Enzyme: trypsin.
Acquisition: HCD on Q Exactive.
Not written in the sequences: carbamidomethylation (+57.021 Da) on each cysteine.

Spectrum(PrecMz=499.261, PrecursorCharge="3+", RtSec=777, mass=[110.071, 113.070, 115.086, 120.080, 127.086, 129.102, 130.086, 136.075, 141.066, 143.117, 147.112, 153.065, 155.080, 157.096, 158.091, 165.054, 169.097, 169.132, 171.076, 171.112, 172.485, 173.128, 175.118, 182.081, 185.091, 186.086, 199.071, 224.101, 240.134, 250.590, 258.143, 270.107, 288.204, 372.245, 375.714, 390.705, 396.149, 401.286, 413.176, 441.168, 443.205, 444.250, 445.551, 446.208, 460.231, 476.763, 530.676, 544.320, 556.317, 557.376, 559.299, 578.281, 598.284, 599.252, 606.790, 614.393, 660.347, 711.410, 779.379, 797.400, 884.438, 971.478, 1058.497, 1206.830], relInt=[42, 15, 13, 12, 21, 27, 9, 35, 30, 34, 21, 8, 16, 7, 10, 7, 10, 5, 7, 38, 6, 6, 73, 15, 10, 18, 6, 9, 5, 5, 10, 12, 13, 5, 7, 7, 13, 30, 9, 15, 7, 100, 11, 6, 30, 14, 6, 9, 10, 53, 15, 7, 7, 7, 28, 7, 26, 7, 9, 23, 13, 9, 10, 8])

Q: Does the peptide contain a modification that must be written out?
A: Nope.

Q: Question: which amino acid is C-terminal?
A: Arginine, written R.

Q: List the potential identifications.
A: IGIGPSSSHTVGPMR
Posterior probability: 0.99

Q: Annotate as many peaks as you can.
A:
y1	175.118
immonium H	110.071
b2	171.112
a2	143.117
y4	460.231
y12 2+	606.790
y6	660.347
y7	797.400
y5	559.299
y8	884.438
y10	1058.497
internal TVG	258.143
y1-NH3	158.091
y9	971.478
internal SSHT	413.176
y11 2+	578.281
y12-NH3 2+	598.284
y4-NH3	443.205
internal TVG-H2O	240.134

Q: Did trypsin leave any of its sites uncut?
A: No.

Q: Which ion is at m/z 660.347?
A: m/z 660.347: y6, the last 6 residues (TVGPMR), charge 1+.